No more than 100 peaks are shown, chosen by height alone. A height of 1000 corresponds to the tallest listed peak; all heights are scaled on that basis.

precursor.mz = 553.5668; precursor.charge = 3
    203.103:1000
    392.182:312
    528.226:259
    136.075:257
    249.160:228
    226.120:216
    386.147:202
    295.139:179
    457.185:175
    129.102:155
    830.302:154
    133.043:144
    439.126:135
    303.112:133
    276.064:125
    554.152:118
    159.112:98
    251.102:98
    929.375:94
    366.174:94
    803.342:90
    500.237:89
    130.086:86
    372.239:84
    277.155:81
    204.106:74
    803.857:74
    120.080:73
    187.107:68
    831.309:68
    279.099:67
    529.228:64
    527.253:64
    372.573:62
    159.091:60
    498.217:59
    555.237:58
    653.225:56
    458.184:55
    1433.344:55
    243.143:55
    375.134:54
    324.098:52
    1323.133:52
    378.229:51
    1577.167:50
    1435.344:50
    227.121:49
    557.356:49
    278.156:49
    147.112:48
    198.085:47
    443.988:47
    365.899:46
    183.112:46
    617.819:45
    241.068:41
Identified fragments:
133.043 → immonium C(cam)
136.075 → immonium Y
203.103 → y2
204.106 → y2+i
249.160 → a2
277.155 → b2
303.112 → int. C(cam)AA
375.134 → int. C(cam)DV
386.147 → int. PQC(cam)
392.182 → b3
439.126 → int. DYC(cam)
457.185 → int. PQC(cam)A
458.184 → int. PQC(cam)A+i
528.226 → int. PQC(cam)AA
529.228 → int. PQC(cam)AA+i
554.152 → int. DYC(cam)D
830.302 → b6
831.309 → b6+i
929.375 → b7
Suggested sequence: LYDYC(cam)DVPQC(cam)AAPS
How sure: 90%
Molecular formula: C71H103N17O25S2; Precursor error: +2.0 ppm; Intensity explained: 56%; Backbone bonds with an ion: 5 of 13; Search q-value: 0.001; Observed mass: 1657.679 Da; Cleavage: one end was not made by the enzyme

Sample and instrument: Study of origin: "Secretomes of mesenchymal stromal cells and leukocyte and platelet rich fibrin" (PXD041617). The biological source of the sample is Homo sapiens. Conditions of this sample: material: L-PRF conditioned medium; extract: conditioned medium, 3 kDa ultrafiltration. Digestion protease: trypsin. The peptide ions were fragmented by HCD; the mass spectrometer was LTQ Orbitrap Elite.